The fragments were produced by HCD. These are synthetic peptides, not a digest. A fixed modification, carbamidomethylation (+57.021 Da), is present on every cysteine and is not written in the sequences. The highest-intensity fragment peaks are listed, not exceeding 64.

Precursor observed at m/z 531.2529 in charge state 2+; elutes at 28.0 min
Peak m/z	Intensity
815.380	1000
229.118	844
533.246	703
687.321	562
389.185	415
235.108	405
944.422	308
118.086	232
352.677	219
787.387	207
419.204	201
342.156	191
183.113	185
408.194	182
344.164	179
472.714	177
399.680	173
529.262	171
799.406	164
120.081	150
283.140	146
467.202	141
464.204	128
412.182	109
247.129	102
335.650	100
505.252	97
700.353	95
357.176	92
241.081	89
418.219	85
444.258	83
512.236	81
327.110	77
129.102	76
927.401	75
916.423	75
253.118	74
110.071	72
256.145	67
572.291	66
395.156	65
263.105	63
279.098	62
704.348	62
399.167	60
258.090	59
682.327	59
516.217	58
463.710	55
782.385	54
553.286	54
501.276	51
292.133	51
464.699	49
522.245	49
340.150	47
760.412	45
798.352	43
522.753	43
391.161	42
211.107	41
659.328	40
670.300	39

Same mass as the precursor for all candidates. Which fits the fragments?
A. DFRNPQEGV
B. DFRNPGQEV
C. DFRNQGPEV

B, peptide DFRNPGQEV.

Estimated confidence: 0.99
Marked peaks:
m/z 118.086: y1
m/z 247.129: y2
m/z 529.262: y5
m/z 799.406: y7
m/z 263.105: b2
m/z 419.204: b3
m/z 533.246: b4
m/z 687.321: b6
m/z 344.164: b6(2+)
m/z 815.380: b7
m/z 408.194: b7(2+)
m/z 944.422: b8
m/z 472.714: b8(2+)
m/z 229.118: y2-H2O
m/z 357.176: y3-H2O
m/z 512.236: y5-NH3
m/z 782.385: y7-NH3
m/z 516.217: b4-NH3
m/z 670.300: b6-NH3
m/z 335.650: b6-NH3(2+)
m/z 798.352: b7-NH3
m/z 399.680: b7-NH3(2+)
m/z 927.401: b8-NH3
m/z 463.710: b8-H2O(2+)
m/z 464.204: b8-NH3(2+)
m/z 235.108: a2
m/z 505.252: a4
m/z 659.328: a6
m/z 787.387: a7
m/z 916.423: a8
m/z 522.245: prec-H2O(2+)
m/z 283.140: internal PGQ
m/z 412.182: internal PGQE
m/z 418.219: internal FRN
m/z 120.081: imm. F